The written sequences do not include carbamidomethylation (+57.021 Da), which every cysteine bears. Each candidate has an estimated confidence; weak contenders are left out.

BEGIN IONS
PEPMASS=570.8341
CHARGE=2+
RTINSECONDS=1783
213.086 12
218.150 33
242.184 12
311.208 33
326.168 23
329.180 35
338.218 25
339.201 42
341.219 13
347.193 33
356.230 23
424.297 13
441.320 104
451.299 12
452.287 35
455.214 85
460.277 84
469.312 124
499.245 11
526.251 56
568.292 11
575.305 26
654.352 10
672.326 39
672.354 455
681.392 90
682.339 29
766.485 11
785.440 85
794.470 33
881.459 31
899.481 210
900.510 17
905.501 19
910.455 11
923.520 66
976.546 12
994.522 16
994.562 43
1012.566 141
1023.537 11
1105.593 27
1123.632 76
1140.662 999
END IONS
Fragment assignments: {"p": 1140.662, "y6": 672.354, "y8": 899.481, "y9": 1012.566, "b4": 469.312, "a4": 441.320, "b6": 681.392, "int. PDIE": 455.214, "y7": 785.440, "y4": 460.277, "b8": 923.520, "int. PDIEA": 526.251, "b9": 994.562, "b3-NH3": 339.201, "b4-NH3": 452.287, "y3-H2O": 329.180, "y3": 347.193, "b7": 794.470, "y2": 218.150, "y8-H2O": 881.459, "y5": 575.305, "b3-H2O": 338.218, "b3": 356.230, "b8-H2O": 905.501, "int. INI": 341.219, "int. PD": 213.086, "b4-H2O": 451.299, "b2": 242.184, "b9-H2O": 976.546, "a7": 766.485, "y6-H2O": 654.352}
Possible peptides:
1. KINIPDIEAK - 0.99
Modifications: none; Formula: C51H89N13O16; Theoretical neutral mass: 1139.6550 Da; Mass error: -1.2 ppm; Backbone bonds with an ion: 9 of 9; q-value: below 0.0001; Precursor neutral mass: 1139.654 Da; Stretches of unproven order: none

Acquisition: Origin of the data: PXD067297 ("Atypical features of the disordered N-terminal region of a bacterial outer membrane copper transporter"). The sample originates from Caulobacter vibrioides NA1000. Proteins were cut into peptides with trypsin. The measurements were made on timsTOF Pro.